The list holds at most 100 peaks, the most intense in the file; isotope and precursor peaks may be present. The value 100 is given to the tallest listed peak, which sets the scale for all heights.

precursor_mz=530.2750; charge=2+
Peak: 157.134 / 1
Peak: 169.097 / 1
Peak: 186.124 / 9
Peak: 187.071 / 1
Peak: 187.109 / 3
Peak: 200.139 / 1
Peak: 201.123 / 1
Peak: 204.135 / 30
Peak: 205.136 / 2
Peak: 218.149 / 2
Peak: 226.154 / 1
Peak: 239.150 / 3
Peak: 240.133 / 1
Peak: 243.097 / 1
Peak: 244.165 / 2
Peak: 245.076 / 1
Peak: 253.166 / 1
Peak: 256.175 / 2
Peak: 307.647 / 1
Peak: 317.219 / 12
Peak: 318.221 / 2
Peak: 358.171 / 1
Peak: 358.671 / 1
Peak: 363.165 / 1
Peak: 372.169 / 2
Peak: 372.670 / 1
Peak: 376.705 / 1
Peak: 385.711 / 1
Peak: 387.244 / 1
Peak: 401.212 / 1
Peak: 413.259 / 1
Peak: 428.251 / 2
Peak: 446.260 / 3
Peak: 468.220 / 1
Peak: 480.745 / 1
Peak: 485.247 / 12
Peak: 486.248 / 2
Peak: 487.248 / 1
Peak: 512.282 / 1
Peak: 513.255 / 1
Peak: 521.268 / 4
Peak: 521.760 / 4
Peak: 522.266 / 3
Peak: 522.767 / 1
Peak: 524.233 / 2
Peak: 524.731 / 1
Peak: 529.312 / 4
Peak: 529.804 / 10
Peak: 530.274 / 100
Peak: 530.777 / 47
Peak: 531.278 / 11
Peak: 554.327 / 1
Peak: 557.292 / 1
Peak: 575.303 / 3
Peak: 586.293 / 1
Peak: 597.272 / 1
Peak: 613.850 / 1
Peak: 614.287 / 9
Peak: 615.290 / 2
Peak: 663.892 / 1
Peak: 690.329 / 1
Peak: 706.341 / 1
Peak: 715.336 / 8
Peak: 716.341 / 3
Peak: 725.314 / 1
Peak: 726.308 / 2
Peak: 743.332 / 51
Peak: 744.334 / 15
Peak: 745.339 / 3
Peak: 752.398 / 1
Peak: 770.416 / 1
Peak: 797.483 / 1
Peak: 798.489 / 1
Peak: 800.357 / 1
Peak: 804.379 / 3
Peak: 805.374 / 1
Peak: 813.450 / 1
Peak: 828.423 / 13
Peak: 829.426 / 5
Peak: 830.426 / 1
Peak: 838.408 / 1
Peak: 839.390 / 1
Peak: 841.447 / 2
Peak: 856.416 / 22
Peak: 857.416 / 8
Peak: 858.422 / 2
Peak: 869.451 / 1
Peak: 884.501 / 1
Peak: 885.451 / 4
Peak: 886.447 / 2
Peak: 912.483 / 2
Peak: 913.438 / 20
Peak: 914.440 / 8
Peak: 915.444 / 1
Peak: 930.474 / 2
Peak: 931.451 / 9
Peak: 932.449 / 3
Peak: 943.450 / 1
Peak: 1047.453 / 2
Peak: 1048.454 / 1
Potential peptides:
1. VRNDEELGK, probability 99%
Modified residues: none | Chemical formula: C43H74N14O17 | Theoretical neutral mass: 1058.5356 Da | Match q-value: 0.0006 | Precursor neutral mass: 1058.535 Da | Peptide ends: one end was not made by the enzyme
Annotated peaks: 186.12 y2-H2O, 187.11 y2-NH3, 204.14 y2, 205.14 y2 isotope, 239.15 b2-NH3, 245.08 int(DE), 256.18 b2, 307.65 b5^2+, 317.22 y3, 318.22 y3 isotope, 363.17 b6-H2O^2+, 372.17 b6^2+, 372.67 b6^2+ isotope, 428.25 y4-H2O, 446.26 y4, 468.22 b4-NH3, 480.75 y8^2+, 485.25 b4, 486.25 b4 isotope, 487.25 b4 2nd isotope, 521.27 parent-H2O^2+, 521.76 parent-NH3^2+, 522.27 parent-NH3^2+ isotope, 522.77 parent-NH3^2+ 2nd isotope, 530.27 parent^2+, 530.78 parent^2+ isotope, 531.28 parent^2+ 2nd isotope, 557.29 y5-H2O, 575.30 y5, 586.29 a5, 614.29 b5, 615.29 b5 isotope, 690.33 y6, 715.34 a6, 716.34 a6 isotope, 725.31 b6-H2O, 726.31 b6-NH3, 743.33 b6, 744.33 b6 isotope, 745.34 b6 2nd isotope, 804.38 y7, 828.42 a7, 829.43 a7 isotope, 830.43 a7 2nd isotope, 838.41 b7-H2O, 839.39 b7-NH3, 856.42 b7, 857.42 b7 isotope, 858.42 b7 2nd isotope, 913.44 b8, 914.44 b8 isotope, 915.44 b8 2nd isotope, 943.45 y8-NH3

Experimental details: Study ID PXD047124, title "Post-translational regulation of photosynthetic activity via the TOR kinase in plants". Material from Nicotiana benthamiana was analysed. Agroinfiltrated leaves; biotin-labelled proteins enriched on streptavidin beads, or GFP-fusions immunoprecipitated with anti-GFP nanobody beads; on-bead or S-trap trypsin digestion; C18 nanoLC, Q Exactive Plus positive mode, top-10 DDA. The sample: material: leaf; treatment: vehicle (DMSO). Cleaved with trypsin. Dissociation method: HCD.